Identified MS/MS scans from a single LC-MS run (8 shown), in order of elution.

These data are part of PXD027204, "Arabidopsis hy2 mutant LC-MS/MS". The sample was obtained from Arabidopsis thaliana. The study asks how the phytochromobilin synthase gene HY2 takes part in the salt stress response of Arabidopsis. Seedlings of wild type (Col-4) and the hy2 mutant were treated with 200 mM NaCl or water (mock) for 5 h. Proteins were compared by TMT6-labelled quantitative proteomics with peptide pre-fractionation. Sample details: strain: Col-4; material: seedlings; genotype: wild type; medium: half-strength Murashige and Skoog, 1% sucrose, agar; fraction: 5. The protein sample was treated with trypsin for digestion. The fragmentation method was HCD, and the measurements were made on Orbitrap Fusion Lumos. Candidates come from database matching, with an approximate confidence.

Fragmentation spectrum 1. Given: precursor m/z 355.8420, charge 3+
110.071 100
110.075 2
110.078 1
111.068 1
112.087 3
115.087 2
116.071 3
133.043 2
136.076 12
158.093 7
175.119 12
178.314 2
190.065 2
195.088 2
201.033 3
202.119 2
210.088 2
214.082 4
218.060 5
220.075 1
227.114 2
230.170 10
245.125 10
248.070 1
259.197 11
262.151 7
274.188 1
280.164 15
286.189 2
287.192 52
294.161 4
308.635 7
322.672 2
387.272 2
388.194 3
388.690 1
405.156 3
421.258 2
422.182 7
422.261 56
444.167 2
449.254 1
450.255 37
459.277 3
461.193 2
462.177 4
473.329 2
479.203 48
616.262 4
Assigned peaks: 110.071 imm H | 422.261 a2 | 287.192 b1 | 479.203 y4 | 450.255 b2 | 175.119 y1 | 136.076 imm Y | 259.197 a1 | 245.125 y2-17 | 230.170 tag ion | 422.182 y3 | 262.151 y2 | 158.093 y1-17 | 308.635 y5^2+ | 218.060 internal GC[+57.0215] | 294.161 b3^2+ | 616.262 y5 | 462.177 y4-17 | 405.156 y3-17 | 112.087 imm R-17 | 461.193 y4-18 | 195.088 internal HG | 322.672 b4^2+ | 190.065 internal GC[+57.0215]-28 | 133.043 imm C(cam) | 248.070 internal C[+57.0215]S | 220.075 internal C[+57.0215]S-28
Candidate peptides:
* [+229.1629]-GYHGC[+57.0215]SR, probability 99%
Molecular formula: C41[13C]4H69N14[15N]O13S; Calculated mass: 1064.5025 Da; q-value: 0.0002; Precursor neutral mass: 1064.504 Da; Residues whose order the peaks leave open: none

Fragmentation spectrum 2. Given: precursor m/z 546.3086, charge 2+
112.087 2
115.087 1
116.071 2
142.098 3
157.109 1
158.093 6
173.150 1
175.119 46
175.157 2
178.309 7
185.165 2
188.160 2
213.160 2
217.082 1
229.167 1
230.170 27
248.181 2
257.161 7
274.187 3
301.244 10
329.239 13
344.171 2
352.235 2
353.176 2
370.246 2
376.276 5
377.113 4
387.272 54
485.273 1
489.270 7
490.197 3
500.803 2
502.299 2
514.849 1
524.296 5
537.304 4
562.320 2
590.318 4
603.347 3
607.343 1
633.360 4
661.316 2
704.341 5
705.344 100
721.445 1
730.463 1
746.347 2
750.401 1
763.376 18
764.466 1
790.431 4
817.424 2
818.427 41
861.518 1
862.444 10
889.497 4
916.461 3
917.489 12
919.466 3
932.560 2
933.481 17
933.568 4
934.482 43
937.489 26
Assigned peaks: 705.344 b4 | 387.272 y3 | 175.119 y1 | 818.427 b5 | 230.170 tag ion | 763.376 y6 | 329.239 b1 | 917.489 b6 | 301.244 a1 | 257.161 y2-17 | 489.270 b2 | 158.093 y1-17 | 590.318 b3 | 377.113 internal C[+57.0215]TD | 889.497 a6 | 537.304 prec-18^2+ | 790.431 a5 | 274.187 y2 | 490.197 internal C[+57.0215]TDL | 603.347 y5 | 112.087 imm R-17 | 185.165 internal LV-28 | 502.299 y4 | 213.160 internal LV | 370.246 y3-17 | 746.347 y6-17 | 562.320 a3 | 485.273 y4-17 | 157.109 y1-18 | 217.082 internal TD
Candidate peptides:
* [+229.1629]-VC[+57.0215]TDLVR, probability 99%
Molecular formula: C43[13C]4H83N12[15N]O14S; Calculated mass: 1090.6008 Da; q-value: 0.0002; Precursor neutral mass: 1090.603 Da; Residues whose order the peaks leave open: none

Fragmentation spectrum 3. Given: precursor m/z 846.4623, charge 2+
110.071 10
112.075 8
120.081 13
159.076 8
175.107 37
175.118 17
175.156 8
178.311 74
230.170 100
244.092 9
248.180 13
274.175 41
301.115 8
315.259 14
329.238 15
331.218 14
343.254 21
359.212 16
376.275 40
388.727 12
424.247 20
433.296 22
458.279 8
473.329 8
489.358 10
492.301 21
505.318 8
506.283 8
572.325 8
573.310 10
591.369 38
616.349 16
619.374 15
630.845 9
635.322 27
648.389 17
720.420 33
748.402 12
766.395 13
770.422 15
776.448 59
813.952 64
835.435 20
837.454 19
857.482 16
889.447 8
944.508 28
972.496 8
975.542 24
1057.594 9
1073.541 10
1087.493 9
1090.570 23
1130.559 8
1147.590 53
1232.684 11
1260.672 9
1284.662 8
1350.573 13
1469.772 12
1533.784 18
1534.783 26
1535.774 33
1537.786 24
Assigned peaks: 230.170 tag ion | 376.275 y1 | 720.420 y4 | 944.508 y6 | 635.322 b3 | 433.296 y2 | 835.435 b5 | 837.454 prec-18^2+ | 857.482 y5 | 359.212 b1 | 619.374 y3 | 331.218 a1 | 120.081 imm F | 748.402 b4 | 110.071 imm H | 1073.541 b7 | 1057.594 y7 | 972.496 b6 | 506.283 b2
Candidate peptides:
* [+229.1629]-EFELSHTWGK[+229.1629], probability 99%
Molecular formula: C73[13C]8H120N16[15N]2O21; Calculated mass: 1690.9085 Da; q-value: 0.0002; Precursor neutral mass: 1690.910 Da; Residues whose order the peaks leave open: none

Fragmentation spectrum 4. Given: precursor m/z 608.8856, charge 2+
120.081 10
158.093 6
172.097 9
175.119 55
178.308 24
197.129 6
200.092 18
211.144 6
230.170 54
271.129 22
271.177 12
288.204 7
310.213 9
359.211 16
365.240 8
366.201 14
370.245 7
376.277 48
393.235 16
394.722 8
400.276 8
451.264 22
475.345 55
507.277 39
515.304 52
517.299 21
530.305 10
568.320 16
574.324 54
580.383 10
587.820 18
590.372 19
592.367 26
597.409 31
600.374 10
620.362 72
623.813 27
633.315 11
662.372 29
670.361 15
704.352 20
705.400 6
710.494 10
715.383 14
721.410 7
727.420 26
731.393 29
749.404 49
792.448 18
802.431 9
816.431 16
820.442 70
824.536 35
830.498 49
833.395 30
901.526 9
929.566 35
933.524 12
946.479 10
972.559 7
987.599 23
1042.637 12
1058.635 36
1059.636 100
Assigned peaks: 620.362 b3 | 175.119 y1 | 230.170 tag ion | 830.498 b5 | 507.277 b2 | 929.566 b6 | 824.536 y7 | 597.409 y5 | 592.367 a3 | 393.235 b1 | 271.177 y2-17 | 580.383 y5-17 | 600.374 prec-17^2+ | 710.494 y6 | 310.213 internal PIV | 365.240 a1 | 370.245 y3-17 | 288.204 y2 | 158.093 y1-17
Candidate peptides:
* [+229.1629]-YNIPIVIR, probability 99%
Molecular formula: C55[13C]4H98N13[15N]O13; Calculated mass: 1215.7542 Da; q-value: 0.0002; Precursor neutral mass: 1215.757 Da; Residues whose order the peaks leave open: P4-I5

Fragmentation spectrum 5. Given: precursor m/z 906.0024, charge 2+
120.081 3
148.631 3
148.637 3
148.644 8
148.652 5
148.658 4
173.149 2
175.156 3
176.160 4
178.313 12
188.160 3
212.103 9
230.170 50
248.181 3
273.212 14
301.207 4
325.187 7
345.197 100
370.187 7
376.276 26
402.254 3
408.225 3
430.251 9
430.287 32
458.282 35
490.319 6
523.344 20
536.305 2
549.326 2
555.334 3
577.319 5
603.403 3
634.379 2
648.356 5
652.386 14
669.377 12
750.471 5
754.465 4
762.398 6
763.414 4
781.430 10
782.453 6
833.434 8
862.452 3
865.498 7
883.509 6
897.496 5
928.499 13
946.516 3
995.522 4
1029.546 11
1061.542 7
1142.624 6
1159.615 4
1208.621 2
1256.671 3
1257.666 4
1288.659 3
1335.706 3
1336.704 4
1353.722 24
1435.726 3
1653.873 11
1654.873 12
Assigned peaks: 345.197 b1 | 230.170 tag ion | 458.282 b2 | 430.287 a2 | 376.276 y1 | 1353.722 y9 | 523.344 y2 | 652.386 y3 | 928.499 y5 | 669.377 b4 | 1029.546 y6 | 781.430 y4 | 212.103 internal PN | 865.498 b6-18 | 325.187 internal IPN | 1142.624 y7 | 883.509 b6 | 897.496 prec-17^2+ | 763.414 y4-18 | 1159.615 b8 | 1336.704 y9-17 | 1257.666 y8 iso1 | 1256.671 y8 | 1288.659 b9 | 555.334 b3 | 1335.706 y9-18 | 120.081 imm F | 1435.726 b10 | 634.379 y3-18
Candidate peptides:
* [+229.1629]-DIPNLTFEEFK[+229.1629], probability 99%
Molecular formula: C79[13C]8H133N15[15N]2O24; Calculated mass: 1809.9918 Da; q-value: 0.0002; Precursor neutral mass: 1809.990 Da; Residues whose order the peaks leave open: none

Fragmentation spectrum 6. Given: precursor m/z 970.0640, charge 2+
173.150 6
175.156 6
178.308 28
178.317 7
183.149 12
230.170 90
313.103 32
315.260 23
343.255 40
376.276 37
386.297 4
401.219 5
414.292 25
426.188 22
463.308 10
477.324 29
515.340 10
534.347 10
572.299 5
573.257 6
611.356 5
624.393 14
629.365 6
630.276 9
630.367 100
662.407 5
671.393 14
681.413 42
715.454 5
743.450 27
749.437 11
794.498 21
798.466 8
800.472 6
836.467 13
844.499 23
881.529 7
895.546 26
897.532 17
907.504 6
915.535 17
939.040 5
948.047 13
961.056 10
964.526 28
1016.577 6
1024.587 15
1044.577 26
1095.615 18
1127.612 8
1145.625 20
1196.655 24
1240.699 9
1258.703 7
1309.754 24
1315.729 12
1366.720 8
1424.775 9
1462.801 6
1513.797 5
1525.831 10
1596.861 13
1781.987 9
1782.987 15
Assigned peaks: 630.367 b4 | 230.170 tag ion | 681.413 y4 | 343.255 b1 | 376.276 y1 | 477.324 y2 | 743.450 b5 | 1044.577 b8 | 895.546 y6 | 414.292 b2 | 1309.754 y10 | 315.260 a1 | 844.499 b6 | 794.498 y5 | 1145.625 b9 | 1095.615 y8 | 897.532 b7-18 | 915.535 b7 | 1024.587 y7 | 624.393 y3 | 1596.861 y13 | 1315.729 b11 | 1525.831 y12 | 515.340 b3 | 961.056 prec-18^2+ | 1424.775 y11 | 1240.699 b10-18 | 1127.612 b9-18 | 1258.703 b10 | 1462.801 b12 | 1016.577 a8 | 715.454 a5 | 386.297 a2
Candidate peptides:
* [+229.1629]-LATDITAETLGFTK[+229.1629], probability 99%
Molecular formula: C82[13C]8H149N17[15N]2O27; Calculated mass: 1938.1079 Da; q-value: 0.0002; Precursor neutral mass: 1938.113 Da; Residues whose order the peaks leave open: none

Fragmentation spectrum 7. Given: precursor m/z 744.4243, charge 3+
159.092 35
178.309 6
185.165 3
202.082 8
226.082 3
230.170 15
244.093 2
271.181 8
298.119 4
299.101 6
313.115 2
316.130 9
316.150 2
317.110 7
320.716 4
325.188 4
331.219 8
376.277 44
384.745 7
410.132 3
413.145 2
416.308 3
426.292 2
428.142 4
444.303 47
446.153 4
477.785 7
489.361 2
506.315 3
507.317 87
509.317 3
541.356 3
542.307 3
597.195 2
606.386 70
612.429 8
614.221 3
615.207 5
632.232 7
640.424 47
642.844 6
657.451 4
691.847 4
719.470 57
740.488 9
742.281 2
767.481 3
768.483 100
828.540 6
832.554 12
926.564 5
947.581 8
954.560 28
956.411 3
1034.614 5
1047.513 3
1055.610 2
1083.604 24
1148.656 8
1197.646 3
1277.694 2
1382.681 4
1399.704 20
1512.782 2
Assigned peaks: 768.483 b5 | 507.317 y2 | 606.386 y3 | 719.470 y4 | 640.424 b4 | 444.303 b2 | 376.277 y1 | 159.092 imm W | 954.560 b6 | 1083.604 b7 | 1399.704 b10 | 230.170 tag ion | 832.554 y5 | 316.130 internal WE | 740.488 a5 | 612.429 a4 | 202.082 internal NS | 1148.656 y8 | 947.581 y6 | 331.219 b1 | 317.110 internal NSD | 299.101 internal NSD-18 | 926.564 a6 | 1034.614 y7 | 325.188 internal PVQ | 1382.681 b10-17 | 446.153 internal ENSD | 298.119 internal WE-18 | 1197.646 b8 | 416.308 a2 | 541.356 b3 | 226.082 internal EN-18 | 316.150 internal SDI | 1277.694 y9 | 244.093 internal EN | 1055.610 a7 | 1512.782 b11 | 426.292 b2-18
Candidate peptides:
* [+229.1629]-TLPVQWENSDILVMK[+229.1629], probability 99%
Molecular formula: C96[13C]8H169N21[15N]2O28S; Calculated mass: 2230.2437 Da; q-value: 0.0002; Precursor neutral mass: 2230.251 Da; Residues whose order the peaks leave open: none

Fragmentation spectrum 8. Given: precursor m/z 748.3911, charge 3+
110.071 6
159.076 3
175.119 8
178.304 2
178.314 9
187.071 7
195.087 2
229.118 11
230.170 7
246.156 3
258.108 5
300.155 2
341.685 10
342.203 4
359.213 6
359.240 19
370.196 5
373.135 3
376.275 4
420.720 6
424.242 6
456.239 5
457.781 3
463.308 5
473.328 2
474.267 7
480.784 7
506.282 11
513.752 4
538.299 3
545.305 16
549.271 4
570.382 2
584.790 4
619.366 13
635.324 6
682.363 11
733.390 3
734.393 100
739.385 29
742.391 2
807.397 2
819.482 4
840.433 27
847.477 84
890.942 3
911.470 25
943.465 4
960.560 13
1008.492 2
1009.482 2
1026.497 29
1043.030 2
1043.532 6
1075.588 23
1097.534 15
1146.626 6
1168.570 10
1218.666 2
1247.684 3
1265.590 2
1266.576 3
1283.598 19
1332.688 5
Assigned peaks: 734.393 b4 | 847.477 b5 | 739.385 y7 | 1026.497 y10 | 840.433 y8 | 911.470 y9 | 1075.588 b7 | 359.240 y3 | 1283.598 y13 | 545.305 y5 | 1097.534 y11 | 619.366 b3 | 960.560 b6 | 682.363 y6 | 506.282 b2 | 229.118 internal LD | 1168.570 y12 | 341.685 y6^2+ | 175.119 y1 | 187.071 internal DA | 230.170 tag ion | 474.267 y4 | 420.720 y8^2+ | 359.213 b1 | 110.071 imm H | 1146.626 b8 | 1332.688 b10 | 370.196 y7^2+ | 258.108 internal DAA | 456.239 y9^2+ | 513.752 y10^2+ | 549.271 y11^2+ | 819.482 a5 | 584.790 y12^2+ | 342.203 internal LDL | 159.076 internal TG | 373.135 internal DAAD | 246.156 y2 | 1266.576 y13-17 | 1008.492 y10-18 | 300.155 internal IDA | 742.391 prec-18^3+ | 195.087 internal GH | 1265.590 y13-18
Candidate peptides:
* [+229.1629]-EFLDLIDAADATGHADIAR, probability 99%
Molecular formula: C95[13C]4H156N25[15N]O33; Calculated mass: 2242.1433 Da; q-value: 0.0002; Precursor neutral mass: 2242.151 Da; Residues whose order the peaks leave open: none